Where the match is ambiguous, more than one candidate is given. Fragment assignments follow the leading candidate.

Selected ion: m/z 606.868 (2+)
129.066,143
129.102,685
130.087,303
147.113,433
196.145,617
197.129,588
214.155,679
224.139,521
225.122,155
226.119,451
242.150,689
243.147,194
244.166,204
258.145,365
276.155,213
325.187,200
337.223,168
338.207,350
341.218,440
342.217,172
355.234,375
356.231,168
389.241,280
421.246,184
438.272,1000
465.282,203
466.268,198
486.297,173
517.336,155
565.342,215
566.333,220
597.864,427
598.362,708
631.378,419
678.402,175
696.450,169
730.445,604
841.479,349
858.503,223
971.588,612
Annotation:
147.11,y1+ +K
276.16,y2+ +E
389.24,y3+ +L
517.34,y4+ +K
631.38,y5+ +N
730.45,y6+ +V
858.50,y7+ +Q
971.59,y8+ +L
486.30,y8++
242.15,b2+ +QL
355.23,b3+ +L
129.10,y1-H2O+
130.09,y1-NH3+
258.15,y2-H2O+
841.48,y7-NH3+
421.25,y7-NH3++
224.14,b2-H2O+
225.12,b2-NH3+
337.22,b3-H2O+
338.21,b3-NH3+
465.28,b4-H2O+
466.27,b4-NH3+
214.16,a2+
597.86,p-H2O++
598.36,p-NH3++
243.15,NK internal
341.22,LQV internal
356.23,NKL internal
Candidates, best first:
  QLLQVNKLEK: very strong, 99%
Modifications: none; Monoisotopic mass: 1211.7238 Da; Matched intensity: 71%; Cleavages seen: 8 of 9; From protein: Coiled-coil domain-containing protein 68 (CCDC68, Q9H2F9); Position in protein: 154-163; Protein's organism: Homo sapiens; Measured neutral mass: 1211.721 Da; Order not shown by the fragments: Q1-L2

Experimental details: The sample was taken from Homo sapiens. Proteins were cut into peptides with trypsin. The peptide ions were fragmented by HCD.